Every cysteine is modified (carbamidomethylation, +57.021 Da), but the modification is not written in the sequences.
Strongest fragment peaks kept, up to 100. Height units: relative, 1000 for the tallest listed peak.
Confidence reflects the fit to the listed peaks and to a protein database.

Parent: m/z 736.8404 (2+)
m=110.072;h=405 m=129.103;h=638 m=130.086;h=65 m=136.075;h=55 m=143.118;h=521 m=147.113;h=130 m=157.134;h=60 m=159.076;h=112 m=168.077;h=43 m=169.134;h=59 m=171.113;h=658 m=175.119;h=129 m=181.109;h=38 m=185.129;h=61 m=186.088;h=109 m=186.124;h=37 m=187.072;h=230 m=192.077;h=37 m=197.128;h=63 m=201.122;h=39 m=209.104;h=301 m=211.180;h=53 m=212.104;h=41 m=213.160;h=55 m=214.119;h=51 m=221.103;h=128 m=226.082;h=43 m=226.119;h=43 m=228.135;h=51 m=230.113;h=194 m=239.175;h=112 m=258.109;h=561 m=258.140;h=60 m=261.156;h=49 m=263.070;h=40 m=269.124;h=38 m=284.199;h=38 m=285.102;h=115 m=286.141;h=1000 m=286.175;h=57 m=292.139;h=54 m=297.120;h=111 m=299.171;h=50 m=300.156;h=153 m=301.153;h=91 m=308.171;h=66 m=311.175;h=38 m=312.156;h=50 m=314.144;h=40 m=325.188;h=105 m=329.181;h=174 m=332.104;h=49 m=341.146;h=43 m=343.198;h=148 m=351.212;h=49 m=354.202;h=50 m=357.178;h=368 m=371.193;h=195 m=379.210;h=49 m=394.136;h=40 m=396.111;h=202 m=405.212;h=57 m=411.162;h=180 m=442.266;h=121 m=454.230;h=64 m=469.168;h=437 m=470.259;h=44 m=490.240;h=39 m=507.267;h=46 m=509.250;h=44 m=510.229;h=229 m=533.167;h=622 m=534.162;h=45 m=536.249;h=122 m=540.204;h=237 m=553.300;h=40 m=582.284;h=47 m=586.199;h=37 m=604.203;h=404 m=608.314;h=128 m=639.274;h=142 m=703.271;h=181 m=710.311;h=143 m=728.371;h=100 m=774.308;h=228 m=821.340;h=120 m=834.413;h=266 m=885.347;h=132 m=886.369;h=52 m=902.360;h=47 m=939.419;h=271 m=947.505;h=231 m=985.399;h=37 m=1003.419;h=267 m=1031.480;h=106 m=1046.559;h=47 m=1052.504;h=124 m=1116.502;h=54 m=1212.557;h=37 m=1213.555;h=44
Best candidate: VADALTQAVAHM[Oxidation]DD
ID confidence: 99%
Modified residues: oxidation on M12 | Elemental formula: C60H97N17O24S | Monoisotopic mass: 1471.6613 Da | Precursor mass error: +3.4 ppm | Backbone bonds with an ion: 10 of 13 | Cleavage: one end was not made by the enzyme
Ion assignments: b(3) = 286.141; b(2) = 171.113; y(4) = 533.167; int. ADA = 258.109; a(2) = 143.118; y(4)-64 = 469.168; immonium H = 110.072; y(5) = 604.203; b(4) = 357.178; y(9)-64 = 939.419; y(9) = 1003.419; y(5)-64 = 540.204; y(7) = 774.308; y(3) = 396.111; int. ADAL = 371.193; y(6) = 703.271; a(4) = 329.181; int. DAL = 300.156; int. LTQ = 343.198; y(7)-64 = 710.311; y(6)-64 = 639.274; y(8)-17 = 885.347; y(10)-64 = 1052.504; a(5) = 442.266; int. LTQ-18 = 325.188; int. TQA = 301.153; int. VAH = 308.171; int. ALT = 286.175; y(10) = 1116.502; int. QAV = 299.171; int. AVAH = 379.210; y(8) = 902.360; b(5) = 470.259; b(6)-18 = 553.300; y(9)-18 = 985.399; y(5)-18 = 586.199

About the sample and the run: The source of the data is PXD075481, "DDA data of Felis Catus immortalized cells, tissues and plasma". Organism(s): Felis catus. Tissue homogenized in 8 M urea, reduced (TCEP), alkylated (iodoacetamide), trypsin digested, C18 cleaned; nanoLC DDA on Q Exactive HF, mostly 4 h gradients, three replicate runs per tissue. Conditions of this sample: material: brain tissue; health: healthy. Protein cleavage by trypsin. Tandem mass spectra were obtained on Q Exactive HF by means of HCD fragmentation.